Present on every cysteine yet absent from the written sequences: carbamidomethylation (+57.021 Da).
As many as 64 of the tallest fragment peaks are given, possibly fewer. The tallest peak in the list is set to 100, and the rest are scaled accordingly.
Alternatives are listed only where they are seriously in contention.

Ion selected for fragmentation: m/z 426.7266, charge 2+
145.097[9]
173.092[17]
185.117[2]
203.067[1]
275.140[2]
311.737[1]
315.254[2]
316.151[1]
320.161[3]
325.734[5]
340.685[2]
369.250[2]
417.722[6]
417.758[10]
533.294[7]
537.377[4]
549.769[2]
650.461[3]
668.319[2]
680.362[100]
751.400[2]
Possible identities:
1. TAFDTVAK, 90%
PTMs: none
Chemical formula: C38H61N9O13
Precursor mass error: -0.3 ppm
Bond coverage: 3 of 7
Measured neutral mass: 851.439 Da
Stretches of unproven order: D4-K8
Annotation:
- 145.097: a2
- 173.092: b2
- 316.151: internal DTV
- 320.161: b3
- 340.685: y6^2+
- 417.722: p-H2O^2+
- 533.294: y5
- 680.362: y6
- 751.400: y7

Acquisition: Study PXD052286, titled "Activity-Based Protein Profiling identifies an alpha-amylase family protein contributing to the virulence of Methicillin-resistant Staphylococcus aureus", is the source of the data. The origin of the sample is Staphylococcus aureus. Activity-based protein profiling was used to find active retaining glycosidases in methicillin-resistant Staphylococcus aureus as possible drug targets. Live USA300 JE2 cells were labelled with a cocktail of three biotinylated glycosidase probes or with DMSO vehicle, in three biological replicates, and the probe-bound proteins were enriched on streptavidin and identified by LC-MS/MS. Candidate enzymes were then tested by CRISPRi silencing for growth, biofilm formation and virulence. The sample: strain: USA300 JE2; material: cells; medium: tryptic soy agar with 100 mM MgCl2; time: 24 h growth; extract: streptavidin enrichment of probe-labelled proteins. Cleavage enzyme: trypsin. Spectra were acquired by CID fragmentation; the instrument was LTQ Orbitrap.